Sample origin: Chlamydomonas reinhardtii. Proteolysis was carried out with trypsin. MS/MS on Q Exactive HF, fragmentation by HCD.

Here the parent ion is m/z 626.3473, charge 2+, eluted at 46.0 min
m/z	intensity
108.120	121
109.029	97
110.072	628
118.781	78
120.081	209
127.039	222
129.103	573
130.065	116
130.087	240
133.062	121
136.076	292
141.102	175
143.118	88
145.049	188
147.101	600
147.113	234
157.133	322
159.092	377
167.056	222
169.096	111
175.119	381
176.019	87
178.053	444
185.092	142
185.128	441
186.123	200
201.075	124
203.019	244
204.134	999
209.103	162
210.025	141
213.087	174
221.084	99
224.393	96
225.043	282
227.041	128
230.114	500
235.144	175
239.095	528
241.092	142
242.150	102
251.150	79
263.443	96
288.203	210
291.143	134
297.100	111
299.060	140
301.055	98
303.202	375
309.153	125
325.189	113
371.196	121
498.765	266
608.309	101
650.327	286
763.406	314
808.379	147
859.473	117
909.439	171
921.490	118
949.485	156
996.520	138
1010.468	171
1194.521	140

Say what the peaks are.
y1 +K 147.113, y2 +G 204.134, y3 +V 303.202, y7 859.473, y8 +H 996.520, y8++ 498.765, b2 +AL 185.128, b6 650.327, b7 +L 763.406, b8 +W 949.485, y1-H2O 129.103, y1-NH3 130.087, y2-H2O 186.123, a2 157.133, a8 921.490, imm. H 110.072, imm. W 159.092

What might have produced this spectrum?
ALAHQELWVGK
Probability: 99%

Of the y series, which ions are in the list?
y1, y2, y3, y7 and y8.

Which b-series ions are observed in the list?
b2, b6, b7 and b8.

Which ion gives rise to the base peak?
The ion at m/z 204.134 is y2, corresponding to the last 2 residues (GK), charge 1+.

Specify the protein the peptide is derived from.
Nuclear gene (Q39605), residues 366 to 376 (other genes whose proteins hold it: 1).